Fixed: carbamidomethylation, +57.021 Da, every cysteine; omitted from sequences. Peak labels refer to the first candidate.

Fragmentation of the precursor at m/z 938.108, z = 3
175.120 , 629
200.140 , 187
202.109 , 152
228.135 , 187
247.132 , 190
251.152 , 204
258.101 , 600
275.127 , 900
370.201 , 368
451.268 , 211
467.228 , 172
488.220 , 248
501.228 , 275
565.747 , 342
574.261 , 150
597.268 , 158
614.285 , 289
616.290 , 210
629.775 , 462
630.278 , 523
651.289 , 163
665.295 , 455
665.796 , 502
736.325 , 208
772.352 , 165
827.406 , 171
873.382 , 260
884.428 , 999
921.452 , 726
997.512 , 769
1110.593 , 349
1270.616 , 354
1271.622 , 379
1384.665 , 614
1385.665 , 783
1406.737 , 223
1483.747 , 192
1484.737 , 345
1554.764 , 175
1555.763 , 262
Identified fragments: 175.12 [y1 +R], 467.23 [y3 +YE], 614.29 [y4 +F], 827.41 [y6 +NV], 884.43 [y7 +G], 997.51 [y8 +L], 1110.59 [y9 +L], 1270.62 [y10 +C], 1384.67 [y11 +N], 1483.75 [y12 +V], 1554.76 [y13 +A], 275.13 [b2 +HH], 736.33 [b6], 873.38 [b7 +H], 501.23 [b8^2+ +Q], 565.75 [b9^2+ +E], 629.78 [b10^2+ +Q], 665.30 [b11^2+ +A], 597.27 [y4-17], 370.20 [b3-18], 247.13 [a2], 251.15 [internal HL], 630.28 [b10^2+ isotope], 665.80 [b11^2+ isotope], 1271.62 [y10 isotope], 1385.67 [y11 isotope], 1555.76 [y13 isotope]
Assignment: HHLTSCHQEQAVNCLLGNVFYER
Est. probability: 0.99
PTMs: only the fixed ones | Elemental formula: C120H182N38O37S2 | Bond coverage: 16 of 22 | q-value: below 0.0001 | Taxon: Mus musculus | Neutral mass: 2811.302 Da | Residues whose order the peaks leave open: L3-C6, N18-V19, Y21-E22

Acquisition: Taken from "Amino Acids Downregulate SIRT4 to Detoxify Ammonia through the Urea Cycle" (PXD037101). The sample was prepared from Mus musculus. The sample: material: liver; extract: carbamyl-lysine peptide immunoenrichment. Protein cleavage by trypsin. Instrument: Orbitrap Fusion Lumos (fragmentation by HCD).